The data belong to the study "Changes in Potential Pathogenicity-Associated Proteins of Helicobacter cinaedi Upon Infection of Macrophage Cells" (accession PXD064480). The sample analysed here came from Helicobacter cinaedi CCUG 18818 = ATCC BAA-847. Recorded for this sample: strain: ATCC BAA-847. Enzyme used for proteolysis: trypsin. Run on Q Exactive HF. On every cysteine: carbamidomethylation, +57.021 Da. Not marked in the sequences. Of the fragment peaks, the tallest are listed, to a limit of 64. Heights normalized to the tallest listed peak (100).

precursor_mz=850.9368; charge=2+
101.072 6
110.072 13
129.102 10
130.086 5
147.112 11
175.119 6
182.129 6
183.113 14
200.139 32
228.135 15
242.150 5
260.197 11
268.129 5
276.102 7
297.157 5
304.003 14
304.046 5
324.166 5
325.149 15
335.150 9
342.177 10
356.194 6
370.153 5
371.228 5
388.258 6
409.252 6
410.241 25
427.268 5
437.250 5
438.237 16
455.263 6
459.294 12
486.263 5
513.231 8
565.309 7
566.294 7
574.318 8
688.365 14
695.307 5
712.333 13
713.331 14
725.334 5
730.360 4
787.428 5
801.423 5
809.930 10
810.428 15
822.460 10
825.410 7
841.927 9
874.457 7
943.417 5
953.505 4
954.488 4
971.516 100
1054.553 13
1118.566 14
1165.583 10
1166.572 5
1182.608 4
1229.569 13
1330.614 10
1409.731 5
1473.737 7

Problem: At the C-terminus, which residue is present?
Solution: It is lysine (K).

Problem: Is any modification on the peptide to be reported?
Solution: Yes, it is modified: oxidation on M7.

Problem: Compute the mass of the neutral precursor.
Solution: Computed: 1699.859 Da. Method: (m/z − 1.00728) × 2.

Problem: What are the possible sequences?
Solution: QVGGIQM(+15.99)PSVNDAQIK
Certainty: 99%
Not ruled out: none

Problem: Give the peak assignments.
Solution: y9 971.52, a2 200.14, b5-NH3 438.24, b2 228.14, b4-NH3 325.15, y6 688.37, y10 1118.57, b7-NH3 713.33, y10-CH4SO 1054.55, y11-NH3 1229.57, y4 459.29, y1 147.11, y2 260.20, y1-H2O 129.10, b4 342.18, precursor-H2O++ 841.93, y5 574.32, int PSVND 513.23, b6-H2O 565.31, int QM(+15.99) 276.10, b6-NH3 566.29, y14 1473.74, y8 874.46, b5 455.26, a1 101.07, int GGIQ 356.19, y3 388.26, b4-H2O 324.17, y7 787.43, y1-NH3 130.09, b5-H2O 437.25, int IQ 242.15, a5 427.27, b3-NH3 268.13, y9++ 486.26, y3-NH3 371.23, b7 730.36, y11-CH4SO 1182.61, y9-NH3 954.49, y9-H2O 953.51

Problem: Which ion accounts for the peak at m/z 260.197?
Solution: What appears at m/z 260.197 is y2, namely the last 2 residues (IK), charge 1+.

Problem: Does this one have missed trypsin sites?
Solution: No site was missed.

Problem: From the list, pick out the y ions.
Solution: y1, y2, y3, y4, y5, y6, y7, y8, y9, y10 and y14.